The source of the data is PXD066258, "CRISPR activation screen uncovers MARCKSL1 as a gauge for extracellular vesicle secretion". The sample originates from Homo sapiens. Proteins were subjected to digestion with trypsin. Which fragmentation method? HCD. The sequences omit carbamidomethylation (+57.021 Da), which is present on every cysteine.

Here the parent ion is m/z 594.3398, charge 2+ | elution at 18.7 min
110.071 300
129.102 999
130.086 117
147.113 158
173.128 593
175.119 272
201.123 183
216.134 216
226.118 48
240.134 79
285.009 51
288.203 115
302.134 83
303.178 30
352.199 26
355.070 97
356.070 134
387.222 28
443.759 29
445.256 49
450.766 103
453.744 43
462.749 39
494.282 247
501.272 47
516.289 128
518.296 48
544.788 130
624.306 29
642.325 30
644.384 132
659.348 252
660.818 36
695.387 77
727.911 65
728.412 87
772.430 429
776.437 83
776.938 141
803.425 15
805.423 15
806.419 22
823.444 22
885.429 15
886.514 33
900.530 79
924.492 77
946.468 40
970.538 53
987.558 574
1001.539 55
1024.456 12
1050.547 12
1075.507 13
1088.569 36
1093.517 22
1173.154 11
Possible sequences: {"TVSKLNQEIR": "very high, 99%"}
Share of listed intensity explained: 46%
Backbone bonds with an ion: 6 of 9
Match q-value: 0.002
Protein match: Chromosome-associated kinesin KIF4A (KIF4A, O95239)
Position in protein: 632-641
Organism: Homo sapiens
Measured neutral mass: 1186.665 Da
What each peak is: 175.119 -> y1, 288.203 -> y2, 659.348 -> y5, 772.430 -> y6, 900.530 -> y7, 450.766 -> y7++, 987.558 -> y8, 494.282 -> y8++, 201.123 -> b2, 642.325 -> y5-NH3, 970.538 -> y8-NH3, 173.128 -> a2, 216.134 -> int. SK